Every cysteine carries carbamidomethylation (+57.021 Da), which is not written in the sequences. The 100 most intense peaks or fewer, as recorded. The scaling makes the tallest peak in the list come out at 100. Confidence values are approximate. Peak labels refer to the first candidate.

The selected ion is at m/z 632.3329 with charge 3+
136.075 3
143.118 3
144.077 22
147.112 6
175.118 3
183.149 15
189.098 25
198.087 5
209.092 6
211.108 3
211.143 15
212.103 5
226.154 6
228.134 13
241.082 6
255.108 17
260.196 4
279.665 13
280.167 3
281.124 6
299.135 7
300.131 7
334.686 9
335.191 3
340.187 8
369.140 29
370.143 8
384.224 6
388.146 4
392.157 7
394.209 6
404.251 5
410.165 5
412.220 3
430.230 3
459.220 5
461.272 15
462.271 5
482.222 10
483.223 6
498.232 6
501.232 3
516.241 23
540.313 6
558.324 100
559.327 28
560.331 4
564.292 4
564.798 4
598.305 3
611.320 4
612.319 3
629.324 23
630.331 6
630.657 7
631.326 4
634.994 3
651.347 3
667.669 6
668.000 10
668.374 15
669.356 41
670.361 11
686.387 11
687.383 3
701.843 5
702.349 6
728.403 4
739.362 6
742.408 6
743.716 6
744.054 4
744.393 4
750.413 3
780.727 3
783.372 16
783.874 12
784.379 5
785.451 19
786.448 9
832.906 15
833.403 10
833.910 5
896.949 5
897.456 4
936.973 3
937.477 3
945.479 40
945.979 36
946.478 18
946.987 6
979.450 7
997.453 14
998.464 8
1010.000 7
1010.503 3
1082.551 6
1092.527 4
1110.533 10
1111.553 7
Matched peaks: 558.324 y6; 669.356 y7-NH3; 369.140 b3; 559.327 y6 13C; 785.451 y8; 461.272 y5; 668.374 y7-H2O; 997.453 b10; 279.665 y6 2+; 228.134 int(VQ); 686.387 y7; 670.361 y7-NH3 13C; 482.222 b4; 1110.533 b11; 334.686 y7-H2O 2+; 786.448 y8 13C; 370.143 b3 13C; 998.464 b10 13C; 299.135 int(PGGS); 979.450 b10-H2O; 739.362 b6; 147.112 y1; 483.223 b4 13C; 384.224 y8-H2O 2+; 1082.551 a11; 241.082 b2; 540.313 y6-H2O; 462.271 y5 13C; 212.103 int(PGG); 404.251 y4; 560.331 y6 13C2; 260.196 y2; 1092.527 b11-H2O; 412.220 int(PGGSL); 335.191 y7-H2O 2+ 13C; 280.167 y6 2+ 13C
Peptide matches:
1) [Gln->pyro-Glu]-QEQLKESGGGLVQPGGSLK - 0.99
Mods: cyclisation to pyroglutamate on the N-terminus
Chemical formula: C81H135N23O29
Theoretical neutral mass: 1893.9796 Da
Share of listed intensity explained: 47%
Neutral mass: 1893.977 Da
Stretches of unproven order: Q1-E2, K5-E6, S7-G10, G16-S17

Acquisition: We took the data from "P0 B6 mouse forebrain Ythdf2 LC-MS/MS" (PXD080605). Experimental condition: organism: Mus musculus; strain: C57BL/6; material: forebrain; time: postnatal day 0; genotype: wild type; treatment: IgG control pull-down; extract: co-immunoprecipitation, in-gel digest. Cleavage enzyme: trypsin. Spectra were acquired by HCD fragmentation; the instrument was Q Exactive Plus.